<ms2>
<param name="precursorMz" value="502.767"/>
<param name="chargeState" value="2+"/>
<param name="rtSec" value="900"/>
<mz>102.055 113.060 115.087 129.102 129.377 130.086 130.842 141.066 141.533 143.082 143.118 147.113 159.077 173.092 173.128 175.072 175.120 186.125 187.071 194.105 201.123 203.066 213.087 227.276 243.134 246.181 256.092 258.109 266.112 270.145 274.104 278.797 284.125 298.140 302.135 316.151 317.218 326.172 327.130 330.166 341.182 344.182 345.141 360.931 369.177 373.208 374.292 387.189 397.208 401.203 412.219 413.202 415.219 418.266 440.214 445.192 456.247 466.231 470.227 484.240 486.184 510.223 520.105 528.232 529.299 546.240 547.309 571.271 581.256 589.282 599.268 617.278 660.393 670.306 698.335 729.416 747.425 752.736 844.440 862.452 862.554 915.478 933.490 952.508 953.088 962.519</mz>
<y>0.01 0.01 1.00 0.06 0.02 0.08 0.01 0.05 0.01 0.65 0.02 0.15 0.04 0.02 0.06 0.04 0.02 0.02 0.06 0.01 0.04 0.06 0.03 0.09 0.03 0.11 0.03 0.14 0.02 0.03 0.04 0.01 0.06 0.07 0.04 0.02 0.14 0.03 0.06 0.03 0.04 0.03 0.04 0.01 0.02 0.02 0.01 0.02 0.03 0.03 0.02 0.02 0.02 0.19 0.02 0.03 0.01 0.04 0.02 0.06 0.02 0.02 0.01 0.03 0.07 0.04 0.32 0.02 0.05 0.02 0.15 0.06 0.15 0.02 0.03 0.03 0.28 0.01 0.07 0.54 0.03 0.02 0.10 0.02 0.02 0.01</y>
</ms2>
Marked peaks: y1 +K = 147.113, y2 +V = 246.181, y3 +A = 317.218, y4 +T = 418.266, y5 +E = 547.309, y6 +I = 660.393, y7 +S = 747.425, y8 +D = 862.452, y9 +A = 933.490, b2 +AA = 143.082, b3 +D = 258.109, b4 +S = 345.141, y1-H2O = 129.102, y1-NH3 = 130.086, y5-H2O = 529.299, y7-H2O = 729.416, y8-H2O = 844.440, y9-H2O = 915.478, b4-H2O = 327.130, b5-H2O = 440.214, b7-H2O = 670.306, a2 = 115.087, AD-CO internal = 159.077, TA internal = 173.092, SI-CO internal = 173.128, DS-CO internal = 175.072, AD internal = 187.071, SI internal = 201.123, DS internal = 203.066, IE internal = 243.134, ADS-H2O internal = 256.092, ADS internal = 274.104, ETA-H2O internal = 284.125, DSI-H2O internal = 298.140, ETA internal = 302.135, DSI internal = 316.151, IET-H2O internal = 326.172, SIE internal = 330.166, IET internal = 344.182, ADSI internal = 387.189, ETAV internal = 401.203, IETA internal = 415.219, DSIE internal = 445.192, imm E = 102.055
Shortlist:
1. AADSIETAVK - secure
Matched intensity: 81%; Measured neutral mass: 1003.519 Da; Order not shown by the fragments: none

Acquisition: The peptides result from digestion with trypsin. The peptide ions were fragmented by HCD.